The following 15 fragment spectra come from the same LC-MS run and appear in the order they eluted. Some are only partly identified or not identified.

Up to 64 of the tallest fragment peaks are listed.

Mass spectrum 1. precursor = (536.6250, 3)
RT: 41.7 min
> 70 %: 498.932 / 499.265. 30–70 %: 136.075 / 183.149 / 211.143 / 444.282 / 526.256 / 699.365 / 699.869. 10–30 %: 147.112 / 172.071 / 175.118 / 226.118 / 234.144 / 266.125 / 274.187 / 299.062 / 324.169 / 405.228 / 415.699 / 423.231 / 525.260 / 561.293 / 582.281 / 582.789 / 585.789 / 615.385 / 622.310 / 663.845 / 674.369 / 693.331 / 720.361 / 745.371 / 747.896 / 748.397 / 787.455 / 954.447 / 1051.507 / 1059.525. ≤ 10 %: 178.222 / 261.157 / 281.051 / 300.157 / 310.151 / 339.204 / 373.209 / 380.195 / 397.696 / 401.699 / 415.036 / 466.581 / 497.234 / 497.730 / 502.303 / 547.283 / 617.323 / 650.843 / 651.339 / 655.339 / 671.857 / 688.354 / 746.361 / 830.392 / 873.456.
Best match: IPPLQADK[+57.0215]EDPISK - speculative or IPPLQADKE[+57.0215]DPISK - speculative or IPPLQADKED[+57.0215]PISK - speculative
Annotated peaks, assuming the first: y1 (147.112), y2 (234.144), y4 (444.282), y6 (688.354), y7 (873.456), y9 (1059.525), y11^2 (650.843), y12^2 (699.365), y12^3 (466.581), y13^2 (747.896), y13^3 (498.932), b2 (211.143), b10^2 (582.789), y10-17^2 (585.789), b11-18^2 (622.310), a2 (183.149), int PLQ (339.204), y13^3+i (499.265), y11^2+i (651.339), y12^2+i (699.869), y13^2+i (748.397)

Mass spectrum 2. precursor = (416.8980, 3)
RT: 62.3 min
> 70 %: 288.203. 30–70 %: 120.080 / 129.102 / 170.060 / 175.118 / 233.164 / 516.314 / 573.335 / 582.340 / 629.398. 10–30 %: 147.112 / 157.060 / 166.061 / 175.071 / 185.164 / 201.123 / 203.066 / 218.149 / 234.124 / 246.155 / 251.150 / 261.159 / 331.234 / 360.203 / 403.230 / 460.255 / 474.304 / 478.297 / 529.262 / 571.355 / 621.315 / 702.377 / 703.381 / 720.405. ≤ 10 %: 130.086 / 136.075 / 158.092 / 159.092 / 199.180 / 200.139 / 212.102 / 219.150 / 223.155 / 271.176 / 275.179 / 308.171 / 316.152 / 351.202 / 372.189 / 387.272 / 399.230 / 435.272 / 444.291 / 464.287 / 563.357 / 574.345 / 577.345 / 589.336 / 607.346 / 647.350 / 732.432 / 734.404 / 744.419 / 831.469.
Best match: AKDVDLEFLAK - firm
Theoretical neutral mass: 1247.6762 Da
Annotated peaks: y1 (147.112), y2 (218.149), y3 (331.234), y4 (478.297), y5 (607.346), b2 (200.139), b5 (529.262), y1-18 (129.102), y1-17 (130.086), y2-17 (201.123), immonium F (120.080)

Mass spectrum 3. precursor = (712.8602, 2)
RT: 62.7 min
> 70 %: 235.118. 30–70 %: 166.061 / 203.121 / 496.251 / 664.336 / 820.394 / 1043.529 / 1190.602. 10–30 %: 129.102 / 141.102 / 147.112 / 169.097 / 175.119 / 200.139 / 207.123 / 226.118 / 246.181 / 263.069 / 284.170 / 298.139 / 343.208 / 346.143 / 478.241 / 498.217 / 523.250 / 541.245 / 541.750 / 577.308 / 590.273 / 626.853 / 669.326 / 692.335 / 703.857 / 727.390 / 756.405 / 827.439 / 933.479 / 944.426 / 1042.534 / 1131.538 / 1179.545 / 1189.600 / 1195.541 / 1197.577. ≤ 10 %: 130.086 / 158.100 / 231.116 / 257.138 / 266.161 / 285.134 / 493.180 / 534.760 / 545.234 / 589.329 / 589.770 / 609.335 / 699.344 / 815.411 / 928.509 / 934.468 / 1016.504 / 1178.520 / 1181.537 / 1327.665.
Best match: PHFQVVNEETPK - fair
Annotated peaks: y1 (147.112), y9 (1043.529), y10 (1190.602), y11 (1327.665), y11^2 (664.336), b2 (235.118), y1-18 (129.102), y1-17 (130.086), a2 (207.123), p-18^2 (703.857)

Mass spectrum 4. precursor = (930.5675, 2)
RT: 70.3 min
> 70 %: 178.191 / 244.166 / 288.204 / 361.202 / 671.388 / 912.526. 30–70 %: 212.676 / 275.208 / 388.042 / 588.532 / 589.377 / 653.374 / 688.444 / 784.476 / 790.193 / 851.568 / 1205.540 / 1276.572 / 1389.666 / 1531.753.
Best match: RNVSTLLIELGFQIKK as its M+1 isotope - tentative
Annotated peaks: y2 (275.208), b6 (671.388), b7 (784.476), b6-18 (653.374)

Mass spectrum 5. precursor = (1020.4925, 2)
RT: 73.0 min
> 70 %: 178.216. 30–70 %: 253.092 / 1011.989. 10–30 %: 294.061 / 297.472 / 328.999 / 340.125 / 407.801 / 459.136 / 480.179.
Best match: DHSASFSNSSYLQNQLLK as its M+1 isotope - tentative
Annotated peaks: b2 (253.092), b3 (340.125), b5-18 (480.179)

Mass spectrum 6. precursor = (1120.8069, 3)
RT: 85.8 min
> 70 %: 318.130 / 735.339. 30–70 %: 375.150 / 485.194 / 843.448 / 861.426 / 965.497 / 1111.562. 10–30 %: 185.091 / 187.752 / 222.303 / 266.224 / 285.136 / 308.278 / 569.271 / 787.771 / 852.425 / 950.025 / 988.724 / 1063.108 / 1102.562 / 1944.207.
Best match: FHFHTVTIQIEDYSEDMKDC[+57.0215]QAC[+57.0215]QGPSD as its M+2 isotope - tentative
Annotated peaks: y3 (318.130), y4 (375.150), b2 (285.136), b4 (569.271), b9 (1111.562), y5-18 (485.194), b7-18 (852.425), b8-18 (965.497), int PS (185.091)

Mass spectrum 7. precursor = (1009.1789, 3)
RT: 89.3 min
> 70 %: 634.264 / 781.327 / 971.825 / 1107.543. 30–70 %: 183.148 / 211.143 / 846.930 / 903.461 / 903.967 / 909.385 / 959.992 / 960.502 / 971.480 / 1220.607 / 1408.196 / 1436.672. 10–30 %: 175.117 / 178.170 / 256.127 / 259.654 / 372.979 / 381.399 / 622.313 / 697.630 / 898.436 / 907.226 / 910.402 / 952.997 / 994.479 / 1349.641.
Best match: IPPLQADKEDPISK[+57.0215]SEIVVQFPC[+57.0215]SDR - speculative or IPPLQADK[+57.0215]EDPISKSEIVVQFPC[+57.0215]SDR - speculative
Annotated peaks, assuming the first: y1 (175.117), y5 (634.264), y6 (781.327), y7 (909.385), y10 (1220.607), y11 (1349.641), y12 (1436.672), y24^2 (1408.196), y25^3 (971.480), b2 (211.143), b16^2 (903.461), b17^2 (959.992), a2 (183.148), int PPLQAD (622.313), b16^2+i (903.967), b17^2+i (960.502)

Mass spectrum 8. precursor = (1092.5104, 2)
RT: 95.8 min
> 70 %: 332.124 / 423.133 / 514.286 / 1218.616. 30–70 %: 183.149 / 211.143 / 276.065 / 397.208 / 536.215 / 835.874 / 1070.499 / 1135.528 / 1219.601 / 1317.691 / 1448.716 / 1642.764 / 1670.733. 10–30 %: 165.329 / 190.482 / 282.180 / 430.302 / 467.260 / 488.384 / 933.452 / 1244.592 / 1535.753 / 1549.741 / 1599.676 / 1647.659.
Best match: DC[+57.0215]FIIYQGHHGDVGAPIADV - good
Theoretical neutral mass: 2183.0106 Da
Annotated peaks: y5 (514.286), y13 (1244.592), b2 (276.065), b3 (423.133), b4 (536.215), b14 (1599.676), b15 (1670.733), b15^2 (835.874), int API (282.180), int PIAD (397.208)

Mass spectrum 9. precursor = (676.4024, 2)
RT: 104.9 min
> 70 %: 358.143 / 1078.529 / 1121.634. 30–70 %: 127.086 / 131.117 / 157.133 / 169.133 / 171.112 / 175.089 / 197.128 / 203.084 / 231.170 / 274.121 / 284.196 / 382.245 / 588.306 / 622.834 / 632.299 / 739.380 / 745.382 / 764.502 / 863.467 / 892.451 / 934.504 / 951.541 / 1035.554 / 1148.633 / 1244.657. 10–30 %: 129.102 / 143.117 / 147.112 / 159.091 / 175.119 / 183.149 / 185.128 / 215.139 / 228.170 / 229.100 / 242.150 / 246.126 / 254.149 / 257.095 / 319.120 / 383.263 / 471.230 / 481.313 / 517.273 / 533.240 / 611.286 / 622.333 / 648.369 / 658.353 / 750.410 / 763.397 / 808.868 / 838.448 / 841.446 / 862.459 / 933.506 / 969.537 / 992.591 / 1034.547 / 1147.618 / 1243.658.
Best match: VAIVKPGVPMEIV - firm
Theoretical neutral mass: 1350.7945 Da
Annotated peaks: y2 (231.170), y5 (588.306), y8 (841.446), y9 (969.537), b2 (171.112), b3 (284.196), b4 (383.263), b8 (764.502), b10 (992.591), b11 (1121.634), y9-18 (951.541), a2 (143.117), int PGV (254.149), int PME (358.143), int VKPG (382.245), int PGVPME (611.286)

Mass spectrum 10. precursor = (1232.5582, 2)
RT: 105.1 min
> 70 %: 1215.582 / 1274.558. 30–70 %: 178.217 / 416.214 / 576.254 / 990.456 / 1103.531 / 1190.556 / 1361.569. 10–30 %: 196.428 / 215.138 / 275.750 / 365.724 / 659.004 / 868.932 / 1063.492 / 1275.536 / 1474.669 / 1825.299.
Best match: KC[+57.0215]EWLC[+57.0215]LLSPSGPVC[+57.0215]TC[+57.0215]PN[+0.9840]GK - fair
Annotated peaks: y4 (416.214), y5 (576.254), y12 (1274.558), y13 (1361.569), y14 (1474.669), b7 (990.456), b8 (1103.531), b9 (1190.556)

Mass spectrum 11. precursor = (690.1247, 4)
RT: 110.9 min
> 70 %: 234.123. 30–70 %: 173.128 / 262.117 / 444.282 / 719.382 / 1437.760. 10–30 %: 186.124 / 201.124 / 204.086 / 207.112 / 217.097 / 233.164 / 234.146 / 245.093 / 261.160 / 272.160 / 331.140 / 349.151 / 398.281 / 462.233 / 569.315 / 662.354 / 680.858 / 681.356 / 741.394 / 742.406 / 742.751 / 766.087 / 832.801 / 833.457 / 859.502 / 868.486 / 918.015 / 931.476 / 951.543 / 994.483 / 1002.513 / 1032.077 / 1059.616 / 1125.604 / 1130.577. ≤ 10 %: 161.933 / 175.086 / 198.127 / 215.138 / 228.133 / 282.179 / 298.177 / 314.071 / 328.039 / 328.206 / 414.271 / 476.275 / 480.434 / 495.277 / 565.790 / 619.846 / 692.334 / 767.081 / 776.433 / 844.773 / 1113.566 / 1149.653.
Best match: NFSIAYNIVK[+57.0215]IPPLQADKEDPISK - fair
Annotated peaks: y2 (234.146), y4 (444.282), y8 (931.476), y9 (1002.513), y10 (1130.577), y10^2 (565.790), y13 (1437.760), y13^2 (719.382), y15^2 (868.486), y16^2 (918.015), y19^3 (742.406), y20^3 (766.087), y22^3 (832.801), b2 (262.117), b3 (349.151), b4 (462.233), y12-17^2 (662.354), b2-17 (245.093), b3-18 (331.140), a2 (234.123), int SI-28 (173.128), int SI (201.124), int NI (228.133), int SIA (272.160), int PIS (298.177)

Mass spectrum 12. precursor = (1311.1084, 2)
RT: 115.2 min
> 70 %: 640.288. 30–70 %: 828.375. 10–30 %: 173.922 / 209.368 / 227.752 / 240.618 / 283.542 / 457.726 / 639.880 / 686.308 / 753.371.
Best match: DLEAADAAALQAGNGEEEILPHC[+57.0215]NL - tentative
Annotated peaks: y5 (640.288), y6 (753.371), b7 (686.308), b9 (828.375)

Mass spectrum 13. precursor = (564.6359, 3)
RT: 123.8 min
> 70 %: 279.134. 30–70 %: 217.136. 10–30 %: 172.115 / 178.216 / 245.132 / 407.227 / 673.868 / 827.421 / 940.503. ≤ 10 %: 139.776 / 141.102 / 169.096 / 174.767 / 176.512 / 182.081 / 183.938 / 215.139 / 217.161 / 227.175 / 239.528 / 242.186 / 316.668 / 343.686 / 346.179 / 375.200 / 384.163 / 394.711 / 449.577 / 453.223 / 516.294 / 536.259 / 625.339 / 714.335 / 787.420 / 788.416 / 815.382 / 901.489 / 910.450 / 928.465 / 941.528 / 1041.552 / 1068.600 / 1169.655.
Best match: MLTPAFHFNILKPY - firm
Theoretical neutral mass: 1690.8905 Da
Annotated peaks: y1 (182.081), y2 (279.134), y3 (407.227), y10^2 (625.339), y11^2 (673.868), y11^3 (449.577), b2 (245.132), b3 (346.179), a2 (217.136), int PA-28 (141.102), int PA (169.096), int LT (215.139), int IL (227.175), int LK (242.186), int FNI (375.200), int PAFH (453.223), int PAFHFN (714.335)

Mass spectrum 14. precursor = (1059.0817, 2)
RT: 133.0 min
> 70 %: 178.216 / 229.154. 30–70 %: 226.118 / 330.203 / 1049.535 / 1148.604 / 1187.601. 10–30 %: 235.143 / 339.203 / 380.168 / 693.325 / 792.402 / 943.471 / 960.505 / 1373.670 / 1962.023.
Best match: QNHVVDVSVAVSTPAGLITPI - good
Theoretical neutral mass: 2116.1528 Da
Annotated peaks: y2 (229.154), y3 (330.203), b3 (380.168), b6 (693.325), b7 (792.402), b10 (1049.535), b11 (1148.604), int PAG (226.118), int PAGL (339.203)

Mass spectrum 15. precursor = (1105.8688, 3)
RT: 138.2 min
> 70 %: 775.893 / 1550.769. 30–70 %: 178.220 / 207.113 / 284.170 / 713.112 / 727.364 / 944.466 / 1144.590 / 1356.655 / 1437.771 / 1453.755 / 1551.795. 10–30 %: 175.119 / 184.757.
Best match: AYSPAIQMFQQIAADEPPPDGC[+57.0215]NAFVVIHK as its M+1 isotope - tentative
Annotated peaks: y2 (284.170), y10 (1144.590), y12 (1356.655), y13^2 (727.364), y14 (1550.769), y14^2 (775.893), a2 (207.113)

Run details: The material is from Homo sapiens. Protease: trypsin. Mass spectrometer used: Orbitrap Fusion Lumos.